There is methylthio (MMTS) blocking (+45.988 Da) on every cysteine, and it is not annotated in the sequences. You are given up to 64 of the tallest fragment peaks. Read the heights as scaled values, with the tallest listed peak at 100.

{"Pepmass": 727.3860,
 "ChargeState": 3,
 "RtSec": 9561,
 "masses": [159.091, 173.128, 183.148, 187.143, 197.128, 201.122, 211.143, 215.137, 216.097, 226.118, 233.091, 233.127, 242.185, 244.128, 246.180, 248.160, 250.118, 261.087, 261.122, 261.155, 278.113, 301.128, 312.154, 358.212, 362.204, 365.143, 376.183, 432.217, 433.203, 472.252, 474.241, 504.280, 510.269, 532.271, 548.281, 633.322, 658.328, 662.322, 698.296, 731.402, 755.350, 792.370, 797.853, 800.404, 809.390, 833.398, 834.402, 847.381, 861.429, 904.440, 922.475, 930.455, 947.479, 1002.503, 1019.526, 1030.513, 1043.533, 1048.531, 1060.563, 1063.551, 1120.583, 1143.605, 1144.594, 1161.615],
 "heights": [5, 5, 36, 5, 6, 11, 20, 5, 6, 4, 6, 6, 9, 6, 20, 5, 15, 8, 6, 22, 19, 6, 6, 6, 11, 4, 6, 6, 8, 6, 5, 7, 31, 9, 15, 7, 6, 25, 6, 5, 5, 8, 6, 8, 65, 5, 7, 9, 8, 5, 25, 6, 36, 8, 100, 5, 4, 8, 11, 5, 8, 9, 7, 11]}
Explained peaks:
248.160 → y(2)
362.204 → y(3)
548.281 → y(4)
662.322 → y(5)
809.390 → y(6)
922.475 → y(7)
1019.526 → y(8)
510.269 → y(8)(2+)
1120.583 → y(9)
242.185 → b(2)
504.280 → b(4)
731.402 → b(6)
947.479 → b(8)
474.241 → b(8)(2+)
1060.563 → b(9)
1161.615 → b(10)
792.370 → y(6)-NH3
1002.503 → y(8)-NH3
244.128 → b(4)-NH3(2+)
930.455 → b(8)-NH3
1043.533 → b(9)-NH3
1143.605 → b(10)-H2O
1144.594 → b(10)-NH3
183.148 → internal PL-CO
187.143 → internal LT-CO
197.128 → internal LT-H2O
211.143 → internal PL
215.137 → internal LT
216.097 → internal NT
301.128 → internal NW
358.212 → internal PLF
376.183 → internal FDL
472.252 → internal PLFN
658.328 → internal PLFNW
159.091 → immonium W
Assignment: IKFDLNTDLTPLFNWNTK, 99%
Modified residues: none
Precursor mass error: +2.2 ppm
Cleavages seen: 12 of 17
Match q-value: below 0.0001
Organism: Saccharomyces cerevisiae

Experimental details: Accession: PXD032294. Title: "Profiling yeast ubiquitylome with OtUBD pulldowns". Sample source (organism): Saccharomyces cerevisiae. Sample details: material: whole cell lysate, affinity pulldown eluate; medium: YPD; time: mid-exponential phase. Enzyme used for proteolysis: trypsin. The mass spectrometer used for acquisition was Q Exactive.